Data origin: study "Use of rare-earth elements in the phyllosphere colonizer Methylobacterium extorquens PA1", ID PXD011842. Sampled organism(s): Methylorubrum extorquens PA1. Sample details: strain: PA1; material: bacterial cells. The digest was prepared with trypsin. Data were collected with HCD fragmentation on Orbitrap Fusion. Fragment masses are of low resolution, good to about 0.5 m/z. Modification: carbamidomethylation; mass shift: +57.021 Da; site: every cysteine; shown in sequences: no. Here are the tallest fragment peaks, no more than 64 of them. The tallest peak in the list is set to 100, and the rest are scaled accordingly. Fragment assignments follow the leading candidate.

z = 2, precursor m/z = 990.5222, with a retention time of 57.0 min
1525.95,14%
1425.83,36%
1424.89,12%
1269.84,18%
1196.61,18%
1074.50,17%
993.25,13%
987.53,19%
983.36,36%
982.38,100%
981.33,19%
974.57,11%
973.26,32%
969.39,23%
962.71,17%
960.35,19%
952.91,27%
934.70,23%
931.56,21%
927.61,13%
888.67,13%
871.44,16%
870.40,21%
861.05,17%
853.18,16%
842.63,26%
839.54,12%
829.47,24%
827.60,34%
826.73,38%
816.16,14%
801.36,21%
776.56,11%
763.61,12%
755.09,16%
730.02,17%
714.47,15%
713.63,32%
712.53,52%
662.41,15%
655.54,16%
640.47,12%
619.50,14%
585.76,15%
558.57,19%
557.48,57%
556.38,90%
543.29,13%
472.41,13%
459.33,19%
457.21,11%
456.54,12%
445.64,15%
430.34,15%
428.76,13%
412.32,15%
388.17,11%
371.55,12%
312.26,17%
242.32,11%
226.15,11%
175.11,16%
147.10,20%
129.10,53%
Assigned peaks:
- 556.38: y4+
- 712.53: y6+
- 459.33: y3+
- 962.71: a9+
- 312.26: y2+
- 655.54: y5+
- 175.11: y1+
- 456.54: b4+
- 640.47: b6-H2O+
- 1424.89: b13+
- 242.32: b2+
Call: IKTLTTQGFYDGVPFHR (firm)
PTMs: none
Theoretical neutral mass: 1979.0265 Da
Precursor mass error: +1.7 ppm
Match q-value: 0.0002
Protein: Peptidyl-prolyl cis-trans isomerase (ppiB, A0A1S1P3R2)
Protein positions: 33-49
Measured neutral mass: 1979.030 Da